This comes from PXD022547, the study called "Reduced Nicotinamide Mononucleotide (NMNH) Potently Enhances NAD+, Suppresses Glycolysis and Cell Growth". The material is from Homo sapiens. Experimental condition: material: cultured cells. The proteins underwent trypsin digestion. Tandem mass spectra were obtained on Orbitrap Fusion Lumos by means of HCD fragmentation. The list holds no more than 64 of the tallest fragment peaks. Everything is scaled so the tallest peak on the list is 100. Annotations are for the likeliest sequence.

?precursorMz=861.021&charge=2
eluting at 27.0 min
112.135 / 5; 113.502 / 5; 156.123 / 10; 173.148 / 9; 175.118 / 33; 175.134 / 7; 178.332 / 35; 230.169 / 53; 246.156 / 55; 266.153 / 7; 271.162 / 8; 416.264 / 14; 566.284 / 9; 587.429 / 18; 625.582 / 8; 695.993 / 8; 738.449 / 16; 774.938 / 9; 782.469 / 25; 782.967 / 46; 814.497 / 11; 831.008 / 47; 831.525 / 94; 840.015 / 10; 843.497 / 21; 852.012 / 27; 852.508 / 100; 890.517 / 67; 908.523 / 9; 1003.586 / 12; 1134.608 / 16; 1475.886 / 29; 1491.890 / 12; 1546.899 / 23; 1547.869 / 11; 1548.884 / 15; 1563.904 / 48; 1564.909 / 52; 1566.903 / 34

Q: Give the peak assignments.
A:
y1	175.118
y2	246.156
y5	831.525
y5++	416.264
y7	1003.586
y8	1134.608
b1	587.429
b4	890.517
b7	1475.886
b7++	738.449
b8	1546.899
y5-NH3	814.497
prec-H2O++	852.012
prec-NH3++	852.508
tag ion	230.169

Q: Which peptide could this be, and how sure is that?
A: [+229.1629]-K[+229.1629]MGDK[+229.1629]VEAR [confident, 98%]

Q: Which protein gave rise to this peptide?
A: Pyruvate carboxylase, mitochondrial (PC, P11498), residues 148 to 156.